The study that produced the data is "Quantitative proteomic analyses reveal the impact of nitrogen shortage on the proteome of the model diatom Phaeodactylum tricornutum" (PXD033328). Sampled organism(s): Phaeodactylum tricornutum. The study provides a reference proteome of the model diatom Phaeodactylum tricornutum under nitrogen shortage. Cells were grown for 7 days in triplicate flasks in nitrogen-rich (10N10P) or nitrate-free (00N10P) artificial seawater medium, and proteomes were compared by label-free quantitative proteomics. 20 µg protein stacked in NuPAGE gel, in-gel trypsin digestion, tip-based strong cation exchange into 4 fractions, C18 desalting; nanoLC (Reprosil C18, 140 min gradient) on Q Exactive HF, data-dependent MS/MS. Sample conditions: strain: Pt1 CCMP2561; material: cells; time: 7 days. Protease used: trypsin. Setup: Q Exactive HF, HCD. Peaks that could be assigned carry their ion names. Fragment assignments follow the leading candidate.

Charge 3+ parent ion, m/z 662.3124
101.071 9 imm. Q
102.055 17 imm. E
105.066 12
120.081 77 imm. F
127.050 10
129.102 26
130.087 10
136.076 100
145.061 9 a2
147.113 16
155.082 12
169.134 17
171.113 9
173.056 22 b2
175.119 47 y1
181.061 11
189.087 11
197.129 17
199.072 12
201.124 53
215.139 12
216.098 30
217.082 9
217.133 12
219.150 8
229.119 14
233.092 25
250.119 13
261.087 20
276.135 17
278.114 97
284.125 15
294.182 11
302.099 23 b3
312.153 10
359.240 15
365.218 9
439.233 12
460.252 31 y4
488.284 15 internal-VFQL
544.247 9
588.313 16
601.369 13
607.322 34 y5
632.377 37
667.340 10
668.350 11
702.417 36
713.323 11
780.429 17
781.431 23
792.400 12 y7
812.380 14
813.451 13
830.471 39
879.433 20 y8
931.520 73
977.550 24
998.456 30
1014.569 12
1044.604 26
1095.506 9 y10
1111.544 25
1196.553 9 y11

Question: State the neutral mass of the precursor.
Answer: Evaluating 3 × (m/z − 1.00728) gives 1983.915 Da.

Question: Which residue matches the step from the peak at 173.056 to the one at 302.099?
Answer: The gap is 129.043, which matches glutamate (E), residue mass 129.043.

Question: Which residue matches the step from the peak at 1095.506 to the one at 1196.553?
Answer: Difference 101.047, in line with threonine (T) (residue mass 101.048).

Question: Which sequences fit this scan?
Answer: GDEVFQLTSESGQFGVER (prob. 0.99)

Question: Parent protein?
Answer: ATP synthase gamma chain, chloroplastic (ATPC, Q41075), residues 256 to 273.